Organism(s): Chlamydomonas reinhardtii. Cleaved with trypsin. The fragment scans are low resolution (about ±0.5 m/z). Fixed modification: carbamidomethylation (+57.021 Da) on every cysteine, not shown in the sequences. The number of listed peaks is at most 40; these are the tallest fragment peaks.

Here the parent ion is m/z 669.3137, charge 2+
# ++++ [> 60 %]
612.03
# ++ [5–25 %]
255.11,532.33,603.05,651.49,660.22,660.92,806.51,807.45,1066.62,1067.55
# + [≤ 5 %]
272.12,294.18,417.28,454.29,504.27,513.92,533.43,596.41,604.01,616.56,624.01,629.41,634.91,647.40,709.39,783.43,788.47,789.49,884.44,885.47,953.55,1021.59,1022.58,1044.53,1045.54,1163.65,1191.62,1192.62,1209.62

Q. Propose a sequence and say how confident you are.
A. DRPYPPGTCFK - 99%

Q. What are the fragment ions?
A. {"y2 +FK": 294.18, "y3 +C": 454.29, "y7": 806.51, "y9 +PY": 1066.62, "y10²⁺ +R": 612.03, "b2 +DR": 272.12, "b4 +PY": 532.33, "b5 +P": 629.41, "b7 +PG": 783.43, "b8 +T": 884.44, "b9 +C": 1044.53, "b10 +F": 1191.62, "y7-H2O": 788.47, "b2-NH3": 255.11, "a4": 504.27, "precursor-H2O²⁺": 660.22, "b4 13C": 533.43, "y7 13C": 807.45, "b8 13C": 885.47, "b9 13C": 1045.54, "y9 13C": 1067.55, "b10 13C": 1192.62}